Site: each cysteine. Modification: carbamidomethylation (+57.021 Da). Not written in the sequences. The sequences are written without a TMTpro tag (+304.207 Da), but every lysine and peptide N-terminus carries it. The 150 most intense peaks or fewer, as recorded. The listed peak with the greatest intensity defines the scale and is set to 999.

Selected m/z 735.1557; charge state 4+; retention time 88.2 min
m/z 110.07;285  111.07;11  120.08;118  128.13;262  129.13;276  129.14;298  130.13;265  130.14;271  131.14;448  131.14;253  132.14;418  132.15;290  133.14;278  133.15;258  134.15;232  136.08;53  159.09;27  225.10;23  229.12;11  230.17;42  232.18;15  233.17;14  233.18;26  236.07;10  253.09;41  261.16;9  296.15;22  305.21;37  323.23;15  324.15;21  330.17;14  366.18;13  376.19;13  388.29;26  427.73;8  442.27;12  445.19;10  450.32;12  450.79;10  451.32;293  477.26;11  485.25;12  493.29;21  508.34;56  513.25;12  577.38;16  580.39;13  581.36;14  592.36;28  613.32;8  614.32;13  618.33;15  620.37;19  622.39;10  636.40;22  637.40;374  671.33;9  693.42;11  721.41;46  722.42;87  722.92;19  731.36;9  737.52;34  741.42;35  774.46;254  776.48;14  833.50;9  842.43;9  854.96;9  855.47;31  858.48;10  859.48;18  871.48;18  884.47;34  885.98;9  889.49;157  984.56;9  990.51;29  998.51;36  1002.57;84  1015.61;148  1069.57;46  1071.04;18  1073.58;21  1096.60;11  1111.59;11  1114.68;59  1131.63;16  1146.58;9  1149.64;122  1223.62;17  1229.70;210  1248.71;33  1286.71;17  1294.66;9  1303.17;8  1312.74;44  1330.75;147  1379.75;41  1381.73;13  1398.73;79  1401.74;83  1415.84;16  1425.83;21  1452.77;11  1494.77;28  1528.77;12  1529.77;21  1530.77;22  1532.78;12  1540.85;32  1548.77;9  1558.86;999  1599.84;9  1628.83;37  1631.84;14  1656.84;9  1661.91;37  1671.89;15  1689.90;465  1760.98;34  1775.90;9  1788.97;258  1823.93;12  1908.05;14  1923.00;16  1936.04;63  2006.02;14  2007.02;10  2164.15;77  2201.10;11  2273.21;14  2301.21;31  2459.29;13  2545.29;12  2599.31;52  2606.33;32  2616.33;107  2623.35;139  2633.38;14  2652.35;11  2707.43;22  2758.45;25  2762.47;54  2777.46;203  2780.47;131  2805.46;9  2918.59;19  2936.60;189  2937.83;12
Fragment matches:
mz,ion
451.32,y1
637.40,y2
774.46,y3
889.49,y4
1002.57,y5
1149.64,y6
1248.71,y7
1379.75,y8
1494.77,y9
1823.93,y12
1923.00,y13
2201.10,y15
737.52,b1
450.79,b2++
1015.61,b3
1114.68,b4
1229.70,b5
1330.75,b6
722.42,b7++
1558.86,b8
1689.90,b9
1788.97,b10
1936.04,b11
2164.15,b13
2301.21,b14
620.37,y2-NH3
871.48,y4-H2O
984.56,y5-H2O
1131.63,y6-H2O
1312.74,b6-H2O
1425.83,b7-H2O
1540.85,b8-H2O
1671.89,b9-H2O
885.98,b10-H2O++
1073.58,b13-H2O++
1661.91,a9
1760.98,a10
1908.05,a11
2273.21,a14
225.10,int DH-CO
229.12,int LD
233.17,int FL-CO
253.09,int DH
261.16,int FL
296.15,int HW-CO
324.15,int HW
330.17,int DTL
366.18,int LDH
376.19,int FLD
445.19,int DTLD
513.25,int FLDH
110.07,immonium H
120.08,immonium F
136.08,immonium Y
159.09,immonium W
305.21,tag ion
128.13,reporter
129.13,reporter
129.14,reporter
130.13,reporter
130.14,reporter
131.14,reporter
131.14,reporter
132.14,reporter
132.15,reporter
133.14,reporter
133.15,reporter
134.15,reporter
111.07,immonium H isotope
722.92,b7++ isotope
Match: KYDVDTLDMVFLDHWK (confidence 0.99)
Mods: only the fixed ones
Formula: C118[13C]21H212N24[15N]6O36S
Precursor error: +0.3 ppm
Intensity explained: 79%
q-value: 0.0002
Precursor neutral mass: 2936.594 Da
Order not fixed by the main ion series: none

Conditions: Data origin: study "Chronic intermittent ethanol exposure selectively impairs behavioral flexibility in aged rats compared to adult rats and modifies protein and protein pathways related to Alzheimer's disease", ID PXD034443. Organism(s): Rattus norvegicus. Sample details: material: hippocampus; time: aged (70 weeks old at start); tmt mix: ethanol gavage and water gavage rats; fraction: 8. Digestion enzyme: trypsin. MS used: Q Exactive HF.